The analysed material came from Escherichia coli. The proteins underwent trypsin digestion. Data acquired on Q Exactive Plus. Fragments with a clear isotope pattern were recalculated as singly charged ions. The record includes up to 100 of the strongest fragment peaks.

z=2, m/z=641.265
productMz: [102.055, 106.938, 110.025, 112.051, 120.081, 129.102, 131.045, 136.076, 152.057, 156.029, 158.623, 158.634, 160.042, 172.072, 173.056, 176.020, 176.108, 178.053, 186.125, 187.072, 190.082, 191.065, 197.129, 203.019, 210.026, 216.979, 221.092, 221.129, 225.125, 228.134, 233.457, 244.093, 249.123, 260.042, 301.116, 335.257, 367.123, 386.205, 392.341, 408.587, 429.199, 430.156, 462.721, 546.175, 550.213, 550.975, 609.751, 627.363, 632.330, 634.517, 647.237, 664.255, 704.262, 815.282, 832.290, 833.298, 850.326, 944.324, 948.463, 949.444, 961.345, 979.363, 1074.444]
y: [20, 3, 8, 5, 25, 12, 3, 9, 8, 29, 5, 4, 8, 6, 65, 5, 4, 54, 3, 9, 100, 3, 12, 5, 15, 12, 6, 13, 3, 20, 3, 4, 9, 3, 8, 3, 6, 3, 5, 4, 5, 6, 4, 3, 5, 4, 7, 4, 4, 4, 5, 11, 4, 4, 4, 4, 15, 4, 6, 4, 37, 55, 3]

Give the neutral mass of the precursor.
With 1.00728 as the proton mass, (m/z − 1.00728) × 2 = 1280.515 Da.

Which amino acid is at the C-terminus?
Glycine, i.e. G.

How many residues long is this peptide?
Residues: 12.

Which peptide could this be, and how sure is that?
FTDGENGEEING
Certainty: very high, 99%

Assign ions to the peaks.
imm E 102.055, imm F 120.081, y2-H2O 172.072, y2-NH3 173.056, int(GE) 187.072, y2 190.082, a2 221.129, int(IN) 228.134, int(EN) 244.093, b2 249.123, int(GEN) 301.116, int(GEEI) 429.199, int(ENGE) 430.156, b5 550.213, b6 664.255, b8-NH3 833.298, b8 850.326, b9-H2O 961.345, b9 979.363, b10-H2O 1074.444

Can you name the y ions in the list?
y2.

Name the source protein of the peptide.
Peptide methionine sulfoxide reductase MsrB (msrB, P0A748), residues 126 to 137.